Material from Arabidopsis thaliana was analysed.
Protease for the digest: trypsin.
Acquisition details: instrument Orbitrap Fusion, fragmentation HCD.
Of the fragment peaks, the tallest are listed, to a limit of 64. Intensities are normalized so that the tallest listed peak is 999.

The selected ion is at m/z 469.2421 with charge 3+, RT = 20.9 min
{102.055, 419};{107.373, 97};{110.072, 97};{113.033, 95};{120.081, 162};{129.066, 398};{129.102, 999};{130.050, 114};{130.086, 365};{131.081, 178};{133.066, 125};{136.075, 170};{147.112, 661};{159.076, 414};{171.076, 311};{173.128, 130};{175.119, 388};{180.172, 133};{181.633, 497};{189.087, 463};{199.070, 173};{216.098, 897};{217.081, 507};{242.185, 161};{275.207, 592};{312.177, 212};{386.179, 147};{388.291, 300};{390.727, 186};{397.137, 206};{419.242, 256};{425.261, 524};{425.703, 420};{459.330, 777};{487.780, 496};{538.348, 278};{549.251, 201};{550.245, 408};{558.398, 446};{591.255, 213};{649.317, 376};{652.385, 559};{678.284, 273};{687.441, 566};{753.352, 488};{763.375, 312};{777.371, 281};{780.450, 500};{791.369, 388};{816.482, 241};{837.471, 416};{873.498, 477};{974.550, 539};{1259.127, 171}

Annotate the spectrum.
102.06 -> imm E, 129.10 -> y1-H2O, 130.09 -> y1-NH3, 147.11 -> y1, 199.07 -> b2-NH3, 216.10 -> b2, 275.21 -> y2, 388.29 -> y3, 459.33 -> y4, 487.78 -> y9^2+, 558.40 -> y5, 687.44 -> y6, 816.48 -> y7, 873.50 -> y8, 974.55 -> y9

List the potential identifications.
TNSETGEEVAIKK
Confidence: 0.99
Not ruled out: none close